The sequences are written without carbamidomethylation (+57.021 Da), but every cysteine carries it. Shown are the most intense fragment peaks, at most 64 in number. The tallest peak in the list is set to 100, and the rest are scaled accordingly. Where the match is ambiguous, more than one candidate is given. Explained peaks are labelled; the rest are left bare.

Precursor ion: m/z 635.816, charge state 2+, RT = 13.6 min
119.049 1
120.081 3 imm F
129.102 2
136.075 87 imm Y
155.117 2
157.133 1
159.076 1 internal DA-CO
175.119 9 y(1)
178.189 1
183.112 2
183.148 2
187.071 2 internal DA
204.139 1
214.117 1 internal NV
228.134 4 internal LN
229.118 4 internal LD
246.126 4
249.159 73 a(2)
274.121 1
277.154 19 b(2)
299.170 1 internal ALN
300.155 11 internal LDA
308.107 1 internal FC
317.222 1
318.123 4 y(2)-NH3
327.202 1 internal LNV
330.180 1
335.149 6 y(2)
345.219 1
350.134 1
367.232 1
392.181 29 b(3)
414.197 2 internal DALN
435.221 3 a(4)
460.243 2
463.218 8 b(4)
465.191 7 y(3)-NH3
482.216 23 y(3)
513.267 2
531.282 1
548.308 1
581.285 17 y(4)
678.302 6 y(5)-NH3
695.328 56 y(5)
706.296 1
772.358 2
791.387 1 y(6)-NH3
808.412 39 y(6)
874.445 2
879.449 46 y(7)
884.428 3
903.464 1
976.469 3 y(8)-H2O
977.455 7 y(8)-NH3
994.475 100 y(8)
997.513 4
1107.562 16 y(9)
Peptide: YLDALNVFCR 99%
Chemical formula: C57H87N15O16S; Calculated monoisotopic mass: 1269.6176 Da; Bonds covered: 9 of 9; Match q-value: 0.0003; Precursor neutral mass: 1269.617 Da

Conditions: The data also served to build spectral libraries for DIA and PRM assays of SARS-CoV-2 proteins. Peptides were produced with trypsin as the protease. Tandem mass spectra were obtained on Orbitrap Fusion Lumos.